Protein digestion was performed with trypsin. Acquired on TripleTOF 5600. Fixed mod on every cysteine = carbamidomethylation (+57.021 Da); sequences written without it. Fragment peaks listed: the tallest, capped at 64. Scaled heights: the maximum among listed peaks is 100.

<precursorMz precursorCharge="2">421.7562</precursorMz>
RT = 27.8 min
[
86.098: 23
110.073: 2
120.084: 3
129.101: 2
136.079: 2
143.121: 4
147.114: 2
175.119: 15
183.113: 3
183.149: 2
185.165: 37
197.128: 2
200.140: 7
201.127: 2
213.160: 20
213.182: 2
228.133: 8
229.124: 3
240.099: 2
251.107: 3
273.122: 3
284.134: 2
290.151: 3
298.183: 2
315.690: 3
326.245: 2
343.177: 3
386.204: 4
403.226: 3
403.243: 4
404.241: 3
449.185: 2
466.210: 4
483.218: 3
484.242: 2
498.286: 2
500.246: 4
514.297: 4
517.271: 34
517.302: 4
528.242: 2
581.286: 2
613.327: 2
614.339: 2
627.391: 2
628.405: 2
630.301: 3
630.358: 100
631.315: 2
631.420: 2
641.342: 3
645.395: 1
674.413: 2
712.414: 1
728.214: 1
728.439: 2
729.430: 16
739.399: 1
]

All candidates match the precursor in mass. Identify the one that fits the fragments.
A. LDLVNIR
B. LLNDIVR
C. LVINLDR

The answer is LVINLDR, option C. b and y ions matched in the spectrum: 2 for A, 2 for B and 8 for C.

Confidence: 0.99
Peaks accounted for:
630.358,y5
185.165,a2
517.271,y4
86.098,L/I immonium
213.160,b2
729.430,y6
175.119,y1
228.133,IN internal
200.140,IN-28 internal
500.246,y4-17
386.204,y3-17
290.151,y2
403.226,y3
273.122,y2-17
326.245,b3
613.327,y5-17